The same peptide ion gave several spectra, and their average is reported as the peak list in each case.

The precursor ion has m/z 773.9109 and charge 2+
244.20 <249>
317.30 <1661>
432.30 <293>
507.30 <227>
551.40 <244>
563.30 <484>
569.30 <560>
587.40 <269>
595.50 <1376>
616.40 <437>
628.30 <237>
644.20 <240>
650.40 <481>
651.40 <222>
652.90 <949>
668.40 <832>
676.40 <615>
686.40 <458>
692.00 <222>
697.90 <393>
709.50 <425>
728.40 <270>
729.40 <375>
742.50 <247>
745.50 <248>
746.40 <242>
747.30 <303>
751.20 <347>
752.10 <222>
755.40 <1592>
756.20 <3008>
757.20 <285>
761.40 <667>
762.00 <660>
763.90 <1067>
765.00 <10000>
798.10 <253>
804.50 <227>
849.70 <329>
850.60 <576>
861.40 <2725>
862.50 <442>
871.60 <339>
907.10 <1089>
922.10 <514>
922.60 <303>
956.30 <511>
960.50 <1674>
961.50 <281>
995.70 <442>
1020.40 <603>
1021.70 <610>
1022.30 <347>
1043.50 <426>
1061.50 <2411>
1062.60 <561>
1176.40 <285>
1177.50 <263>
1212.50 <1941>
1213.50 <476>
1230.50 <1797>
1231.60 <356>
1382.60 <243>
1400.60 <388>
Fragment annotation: 317.30 [y3], 432.30 [y4], 563.30 [y5], 676.40 [y6], 804.50 [y7], 861.40 [y8], 960.50 [y9], 1061.50 [y10], 595.50 [y11^2+], 652.90 [y12^2+], 709.50 [y13^2+], 587.40 [b5], 686.40 [b6], 1230.50 [b11], 1400.60 [b13], 1043.50 [y10-H2O], 569.30 [b5-H2O], 668.40 [b6-H2O], 1212.50 [b11-H2O], 1382.60 [b13-H2O], 765.00 [precursor-H2O^2+], 862.50 [y8 M+1], 961.50 [y9 M+1], 1062.60 [y10 M+1], 1231.60 [b11 M+1]
Interpretation: EIDKTVGQLMDGLK (99%)
Calculated mass: 1545.8072 Da
From protein: Autotaxin (Enpp2, Q64610)
Position in protein: 330-343
Protein's organism: Rattus norvegicus

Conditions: Species: Rattus norvegicus. Fragment ions were generated by CID. Fragment masses are of low resolution, good to about 0.5 m/z.